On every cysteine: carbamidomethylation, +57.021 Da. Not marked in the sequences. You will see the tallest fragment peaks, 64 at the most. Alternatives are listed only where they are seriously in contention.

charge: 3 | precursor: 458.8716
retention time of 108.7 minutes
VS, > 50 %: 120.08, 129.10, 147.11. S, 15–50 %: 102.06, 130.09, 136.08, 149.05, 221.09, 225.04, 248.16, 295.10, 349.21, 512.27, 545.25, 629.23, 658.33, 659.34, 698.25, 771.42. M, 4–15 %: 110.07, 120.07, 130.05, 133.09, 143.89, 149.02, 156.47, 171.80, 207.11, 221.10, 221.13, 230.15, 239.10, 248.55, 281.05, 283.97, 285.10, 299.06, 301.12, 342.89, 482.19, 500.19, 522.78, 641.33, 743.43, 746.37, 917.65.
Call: M(+15.99)HTNESFYTTK
Confidence in the match: 0.99
Chemical formula: C59H87N15O21S
Calculated monoisotopic mass: 1373.5922 Da
Neutral mass: 1373.593 Da
Order not shown by the fragments: M1-H2, T3-N4
Ions assigned:
  102.06 E immonium
  110.07 H immonium
  120.08 F immonium
  129.10 y1-H2O
  130.09 y1-NH3
  136.08 Y immonium
  147.11 y1
  221.10 b2-CH4SO
  230.15 y2-H2O
  248.16 y2
  285.10 b2
  349.21 y3
  500.19 b4
  512.27 y4
  629.23 b5
  641.33 y5-H2O
  659.34 y5
  698.25 b6-H2O
  746.37 y6

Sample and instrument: Sample details: organism: Helicobacter pylori. The protease used was trypsin.